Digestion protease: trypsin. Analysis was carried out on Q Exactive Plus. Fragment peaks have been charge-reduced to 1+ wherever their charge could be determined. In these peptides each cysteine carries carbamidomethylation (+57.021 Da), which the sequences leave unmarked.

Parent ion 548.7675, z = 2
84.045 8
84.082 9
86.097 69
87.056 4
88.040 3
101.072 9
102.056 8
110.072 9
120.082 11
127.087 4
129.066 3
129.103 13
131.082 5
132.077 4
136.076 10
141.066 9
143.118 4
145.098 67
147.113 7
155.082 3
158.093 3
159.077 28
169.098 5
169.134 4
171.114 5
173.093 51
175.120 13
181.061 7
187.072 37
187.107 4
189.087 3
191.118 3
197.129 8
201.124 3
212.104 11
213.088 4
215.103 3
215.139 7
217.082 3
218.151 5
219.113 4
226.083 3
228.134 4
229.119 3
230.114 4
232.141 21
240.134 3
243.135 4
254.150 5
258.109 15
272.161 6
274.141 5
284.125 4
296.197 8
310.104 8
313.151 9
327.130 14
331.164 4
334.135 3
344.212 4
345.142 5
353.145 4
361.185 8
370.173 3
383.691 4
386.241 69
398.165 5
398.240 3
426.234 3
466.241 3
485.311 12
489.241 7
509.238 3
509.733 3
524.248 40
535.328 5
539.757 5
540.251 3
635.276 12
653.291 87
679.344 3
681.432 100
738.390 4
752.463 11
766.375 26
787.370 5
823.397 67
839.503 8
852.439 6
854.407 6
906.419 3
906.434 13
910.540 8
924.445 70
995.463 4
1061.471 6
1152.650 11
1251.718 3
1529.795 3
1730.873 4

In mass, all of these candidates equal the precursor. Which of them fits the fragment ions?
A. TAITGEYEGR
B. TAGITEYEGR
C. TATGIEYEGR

C, that is, TATGIEYEGR. b and y ions with a match: 8 for A, 9 for B and 12 for C.

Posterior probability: 0.99
Peak annotations: y5 653.291; y8 924.445; Imm-L/I 86.097; a2 145.098; y7 823.397; b2 173.093; y4 524.248; int(EG) 187.072; int(TG) 159.077; y6 766.375; y2 232.141; y1 175.120; y8-H2O 906.434; y5-H2O 635.276; int(ATG-H2O) 212.104; Imm-Y 136.076; b4-H2O 313.151; int(TG-H2O) 141.066; Imm-E-H2O 84.045; Imm-E 102.056; y3 361.185; int(IE-CO) 215.139; y9-H2O²⁺ 489.241; int(TGI) 272.161; int(TGI-H2O) 254.150; b3 274.141; int(TG-CO) 131.082; int(GI) 171.114; int(GI-CO) 143.118; y6²⁺ 383.691; int(IE) 243.135; int(ATG) 230.114; b4 331.164; y1-NH3 158.093; b5-H2O 426.234; p-NH3²⁺ 540.251; b2-H2O 155.082